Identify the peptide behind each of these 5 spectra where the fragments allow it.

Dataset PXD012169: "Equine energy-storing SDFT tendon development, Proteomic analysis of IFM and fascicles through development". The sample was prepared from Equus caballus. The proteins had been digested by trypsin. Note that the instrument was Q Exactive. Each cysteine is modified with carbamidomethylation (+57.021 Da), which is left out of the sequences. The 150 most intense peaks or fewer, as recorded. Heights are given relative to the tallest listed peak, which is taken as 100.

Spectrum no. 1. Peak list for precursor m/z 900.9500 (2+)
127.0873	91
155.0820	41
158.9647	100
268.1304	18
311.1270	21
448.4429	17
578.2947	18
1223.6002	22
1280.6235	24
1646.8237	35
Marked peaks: y13 at 1223.6002, y14 at 1280.6235, y18 at 1646.8237, b2 at 155.0820, b3 at 268.1304, b7 at 578.2947, a2 at 127.0873
Likeliest peptide: GPP[Oxidation]GPVGPP[Oxidation]GLAGPP[Oxidation]GESGR
Match probability: 30%
Competing matches: another sequence or form (prob. 70%)

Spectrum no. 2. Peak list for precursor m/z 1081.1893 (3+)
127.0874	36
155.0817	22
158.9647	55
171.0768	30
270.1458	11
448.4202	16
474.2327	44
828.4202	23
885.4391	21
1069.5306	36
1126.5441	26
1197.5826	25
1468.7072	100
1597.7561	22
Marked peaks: y4 at 474.2327, y8 at 828.4202, y9 at 885.4391, y11 at 1069.5306, y12 at 1126.5441, y13 at 1197.5826, y16 at 1468.7072, b2 at 155.0817, a2 at 127.0874, int P[Oxidation]G at 171.0768, int P[Oxidation]GV at 270.1458
Likeliest peptide: GPSGPP[Oxidation]GPDGNKGEP[Oxidation]GVLGAP[Oxidation]GTAGPSGPSGLP[Oxidation]GER
Match probability: 25%
Competing matches: another sequence or form (prob. 75%)

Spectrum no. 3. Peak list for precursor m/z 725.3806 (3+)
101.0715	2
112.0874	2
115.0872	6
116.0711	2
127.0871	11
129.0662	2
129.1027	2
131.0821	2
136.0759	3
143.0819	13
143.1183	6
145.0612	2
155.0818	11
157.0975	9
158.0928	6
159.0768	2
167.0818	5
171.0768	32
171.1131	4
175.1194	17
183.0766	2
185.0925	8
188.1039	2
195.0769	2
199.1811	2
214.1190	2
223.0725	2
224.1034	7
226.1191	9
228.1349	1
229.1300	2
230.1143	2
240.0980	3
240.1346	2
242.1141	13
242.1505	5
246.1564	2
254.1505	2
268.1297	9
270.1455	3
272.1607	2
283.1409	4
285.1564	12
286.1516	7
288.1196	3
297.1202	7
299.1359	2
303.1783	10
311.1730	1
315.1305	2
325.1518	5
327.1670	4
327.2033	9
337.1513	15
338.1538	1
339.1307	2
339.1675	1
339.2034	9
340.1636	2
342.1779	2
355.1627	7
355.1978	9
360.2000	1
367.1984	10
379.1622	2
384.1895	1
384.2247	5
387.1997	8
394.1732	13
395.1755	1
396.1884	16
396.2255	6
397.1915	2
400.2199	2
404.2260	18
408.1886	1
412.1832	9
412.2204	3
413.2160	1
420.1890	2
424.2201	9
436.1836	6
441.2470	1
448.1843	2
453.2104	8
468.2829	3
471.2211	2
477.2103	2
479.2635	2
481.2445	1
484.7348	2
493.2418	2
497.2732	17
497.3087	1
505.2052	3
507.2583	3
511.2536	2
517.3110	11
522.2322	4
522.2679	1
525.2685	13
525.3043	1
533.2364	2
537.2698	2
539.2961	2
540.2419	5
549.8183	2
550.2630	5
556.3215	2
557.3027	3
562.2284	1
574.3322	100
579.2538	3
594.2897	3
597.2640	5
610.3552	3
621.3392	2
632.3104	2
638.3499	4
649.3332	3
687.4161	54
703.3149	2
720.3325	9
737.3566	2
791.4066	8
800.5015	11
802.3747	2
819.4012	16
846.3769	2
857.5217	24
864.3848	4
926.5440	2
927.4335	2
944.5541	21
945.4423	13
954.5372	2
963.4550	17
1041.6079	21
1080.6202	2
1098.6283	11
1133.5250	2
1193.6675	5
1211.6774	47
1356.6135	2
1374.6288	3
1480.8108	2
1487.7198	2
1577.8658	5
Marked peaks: y1 at 175.1194, y2 at 246.1564, y3 at 303.1783, y4 at 404.2260, y5 at 517.3110, y6 at 574.3322, y7 at 687.4161, y8 at 800.5015, y9 at 857.5217, y10 at 944.5541, y11 at 1041.6079, y12 at 1098.6283, y12++ at 549.8183, y13 at 1211.6774, y16 at 1480.8108, y17 at 1577.8658, b2 at 145.0612, b4 at 315.1305, b5 at 412.1832, b6 at 540.2419, b7 at 597.2640, b10 at 864.3848, b11 at 963.4550, b13 at 1133.5250, b16 at 1374.6288, b17 at 1487.7198, y1-NH3 at 158.0928, y2-NH3 at 229.1300, y3-NH3 at 286.1516, y4-NH3 at 387.1997, y6-H2O at 556.3215, y6-NH3 at 557.3027, y10-H2O at 926.5440, y12-H2O at 1080.6202, y13-H2O at 1193.6675, b3-H2O at 240.0980, b4-H2O at 297.1202, b5-H2O at 394.1732, b6-H2O at 522.2322, b7-H2O at 579.2538, b10-H2O at 846.3769, b11-H2O at 945.4423, b16-H2O at 1356.6135, a3 at 230.1143, a5 at 384.1895, int GP-CO at 127.0871, int GA at 129.0662, int GV-CO at 129.1027, int TG-CO at 131.0821, int P[Oxidation]G-CO at 143.0819, int GL-CO at 143.1183, int GP at 155.0818, int GV at 157.0975, int TG at 159.0768, int PS-H2O at 167.0818, int P[Oxidation]G at 171.0768, int GL at 171.1131, int PS at 185.0925, int GPS-H2O at 224.1034, int PQ at 226.1191, int GPS at 242.1141, int GIT-H2O at 254.1505, int P[Oxidation]GP at 268.1297, int P[Oxidation]GV at 270.1455, int GIT at 272.1607, int GPQ at 283.1409, int GPSG at 299.1359, int GPP[Oxidation]G at 325.1518, int GVP[Oxidation]G at 327.1670, int GPQG at 340.1636, int SP[Oxidation]GP at 355.1627, int PSGL at 355.1978, int PP[Oxidation]GV at 367.1984, int P[Oxidation]GPQ at 396.1884, int P[Oxidation]GPQG at 453.2104, int PSGLI at 468.2829, int PQGPP[Oxidation] at 493.2418, int P[Oxidation]GPSGL at 525.2685, int PSGLIG at 525.3043, int PP[Oxidation]GVP[Oxidation]G at 537.2698, int P[Oxidation]GPQGP at 550.2630, imm. Q at 101.0715, imm. R-NH3 at 112.0874, b5-H2O isotope at 395.1755, int P[Oxidation]GPQ isotope at 397.1915
Likeliest peptide: GSP[Oxidation]GPQGPP[Oxidation]GVP[Oxidation]GPSGLIGITGAR
Match probability: 60%
Competing matches: GSPGP[Oxidation]QGPP[Oxidation]GVP[Oxidation]GPSGLIGITGAR (prob. 10%); another sequence or form (prob. 30%)
The fragments leave the site open.

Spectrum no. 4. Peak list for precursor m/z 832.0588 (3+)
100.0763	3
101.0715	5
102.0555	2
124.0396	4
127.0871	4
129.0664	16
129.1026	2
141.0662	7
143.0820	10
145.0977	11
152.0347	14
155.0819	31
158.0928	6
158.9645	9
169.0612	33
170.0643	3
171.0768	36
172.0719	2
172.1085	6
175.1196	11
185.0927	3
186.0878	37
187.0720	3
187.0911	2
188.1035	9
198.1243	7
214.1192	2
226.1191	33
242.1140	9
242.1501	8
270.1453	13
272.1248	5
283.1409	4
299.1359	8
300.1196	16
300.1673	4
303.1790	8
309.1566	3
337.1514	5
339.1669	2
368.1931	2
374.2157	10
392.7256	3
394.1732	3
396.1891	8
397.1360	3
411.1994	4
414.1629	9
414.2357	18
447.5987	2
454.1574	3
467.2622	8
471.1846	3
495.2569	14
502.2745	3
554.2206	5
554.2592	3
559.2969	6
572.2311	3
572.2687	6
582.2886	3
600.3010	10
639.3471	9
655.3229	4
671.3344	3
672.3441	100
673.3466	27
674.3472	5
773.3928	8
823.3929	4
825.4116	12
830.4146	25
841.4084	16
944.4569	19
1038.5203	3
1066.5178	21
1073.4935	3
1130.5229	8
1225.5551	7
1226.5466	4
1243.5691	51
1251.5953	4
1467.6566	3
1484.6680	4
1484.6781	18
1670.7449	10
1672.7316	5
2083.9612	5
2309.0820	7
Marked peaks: nothing assigned
Likeliest peptide: no confident match

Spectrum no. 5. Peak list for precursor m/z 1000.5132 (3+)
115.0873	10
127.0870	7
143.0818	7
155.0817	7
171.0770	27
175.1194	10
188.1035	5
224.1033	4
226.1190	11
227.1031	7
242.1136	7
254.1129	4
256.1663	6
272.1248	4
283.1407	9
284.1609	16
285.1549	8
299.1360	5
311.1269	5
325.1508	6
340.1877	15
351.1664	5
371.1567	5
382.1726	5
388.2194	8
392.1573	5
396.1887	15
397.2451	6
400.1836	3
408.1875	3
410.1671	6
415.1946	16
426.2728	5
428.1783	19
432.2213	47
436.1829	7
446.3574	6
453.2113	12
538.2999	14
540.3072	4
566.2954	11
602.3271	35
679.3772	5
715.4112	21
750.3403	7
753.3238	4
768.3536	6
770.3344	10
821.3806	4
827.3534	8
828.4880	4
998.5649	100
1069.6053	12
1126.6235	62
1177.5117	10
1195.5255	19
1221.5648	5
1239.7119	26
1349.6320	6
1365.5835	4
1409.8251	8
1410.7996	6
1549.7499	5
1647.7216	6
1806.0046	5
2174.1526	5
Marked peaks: y1 at 175.1194, y4 at 432.2213, y6 at 602.3271, y7 at 715.4112, y8 at 828.4880, y10 at 998.5649, y11 at 1069.6053, y12 at 1126.6235, y13 at 1239.7119, y15 at 1409.8251, b2 at 155.0817, b3 at 242.1136, b4 at 299.1360, b5 at 428.1783, b9 at 770.3344, b10 at 827.3534, b14 at 1195.5255, b16 at 1365.5835, b19 at 1647.7216, y4-NH3 at 415.1946, b3-H2O at 224.1033, b5-H2O at 410.1671, b14-H2O at 1177.5117, a2 at 127.0870, a5 at 400.1836, int P[Oxidation]G-CO at 143.0818, int P[Oxidation]G at 171.0770, int PQ at 226.1190, int P[Oxidation]GT-H2O at 254.1129, int P[Oxidation]GT at 272.1248, int GPQ at 283.1407, int P[Oxidation]GI at 284.1609, int GPP[Oxidation]G at 325.1508, int PSGE at 371.1567, int P[Oxidation]GPQ at 396.1887, int P[Oxidation]GIL at 397.2451, int P[Oxidation]GPQG at 453.2113, int P[Oxidation]GPQGL at 566.2954
Likeliest peptide: GPSGEP[Oxidation]GTAGPP[Oxidation]GTP[Oxidation]GPQGLLGAP[Oxidation]GILGLP[Oxidation]GSR
Match probability: 65%
Competing matches: another sequence or form (prob. 35%)